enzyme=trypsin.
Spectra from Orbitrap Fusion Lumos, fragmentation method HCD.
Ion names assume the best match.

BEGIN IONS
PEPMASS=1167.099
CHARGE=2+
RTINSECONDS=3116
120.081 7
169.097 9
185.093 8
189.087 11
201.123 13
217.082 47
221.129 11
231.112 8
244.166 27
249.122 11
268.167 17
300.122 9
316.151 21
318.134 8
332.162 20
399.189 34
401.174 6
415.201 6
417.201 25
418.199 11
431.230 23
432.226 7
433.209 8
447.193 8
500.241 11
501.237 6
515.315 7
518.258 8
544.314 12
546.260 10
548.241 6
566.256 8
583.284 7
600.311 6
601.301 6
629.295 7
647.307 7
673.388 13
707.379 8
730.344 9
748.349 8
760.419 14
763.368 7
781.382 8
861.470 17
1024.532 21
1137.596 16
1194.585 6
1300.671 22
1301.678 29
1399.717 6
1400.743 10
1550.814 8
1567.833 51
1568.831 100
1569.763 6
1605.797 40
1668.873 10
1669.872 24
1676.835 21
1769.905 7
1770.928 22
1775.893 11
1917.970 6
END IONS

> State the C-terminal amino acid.
Lysine, written K.

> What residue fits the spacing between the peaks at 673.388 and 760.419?
The residue matching the gap of 87.031 is serine (S), residue mass 87.032.

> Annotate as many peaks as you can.
y15+ (1567.833), b2+ (217.082), b4-H2O+ (399.189), y12+ isotope (1301.678), y2+ (244.166), b4+ (417.201), internal PAVY (431.230), y12+ (1300.671), y10+ (1024.532), b3+ (316.151), y9+ (861.470), internal PAV (268.167), y8+ (760.419), internal VT (201.123), y7+ (673.388), internal PAVYI (544.314), internal TF-CO (221.129), internal TF (249.122), a2+ (189.087), b5-H2O+ (546.260), y16+ (1668.873), internal PA (169.097), b7-H2O+ (748.349), y15-NH3+ (1550.814), internal TF-H2O (231.112), internal PAVYIY (707.379), y17+ (1769.905), immonium F (120.081), b6-H2O+ (647.307), y5+ (515.315)

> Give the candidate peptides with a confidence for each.
SEVTFTTPAVYIYTSGTTGLPK
Confidence in the match: 99%

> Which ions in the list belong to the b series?
b2, b3 and b4.

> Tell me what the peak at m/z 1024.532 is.
That peak, m/z 1024.532, is y10+: the last 10 residues (YTSGTTGLPK), charge 1+.

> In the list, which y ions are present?
y2, y5, y7, y8, y9, y10, y12, y15, y16 and y17.